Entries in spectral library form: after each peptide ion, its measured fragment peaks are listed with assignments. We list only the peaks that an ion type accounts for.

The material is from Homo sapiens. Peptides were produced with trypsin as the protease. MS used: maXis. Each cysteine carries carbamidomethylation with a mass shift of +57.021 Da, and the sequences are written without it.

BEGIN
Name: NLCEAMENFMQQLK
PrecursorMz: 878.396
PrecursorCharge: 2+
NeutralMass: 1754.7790
- x:260.199 rel:87 id:y2
- x:290.082 rel:193 id:int CE
- x:361.119 rel:143 id:int CEA
- x:370.245 rel:73 id:y3-18
- x:371.141 rel:84 id:b3-17
- x:388.164 rel:264 id:b3
- x:388.256 rel:292 id:y3
- x:403.167 rel:75 id:int LCE
- x:516.315 rel:356 id:y4
- x:517.209 rel:388 id:b4
- x:522.205 rel:105 id:int MENF
- x:560.249 rel:199 id:a5
- x:571.217 rel:180 id:b5-17
- x:576.272 rel:127 id:y9-17^2
- x:588.243 rel:526 id:b5
- x:647.353 rel:282 id:y5
- x:719.287 rel:191 id:b6
- x:764.830 rel:250 id:y12^2
- x:794.421 rel:142 id:y6
- x:848.318 rel:123 id:b7
- x:908.473 rel:132 id:y7
- x:1020.475 rel:101 id:y8-17
- x:1037.494 rel:620 id:y8
- x:1109.439 rel:131 id:b9
- x:1168.551 rel:1000 id:y9
- x:1239.589 rel:992 id:y10
- x:1368.630 rel:622 id:y11
- x:1510.669 rel:309 id:y12-18
- x:1528.664 rel:617 id:y12
- x:1623.756 rel:150 id:y13-18
END
Certainty: 0.99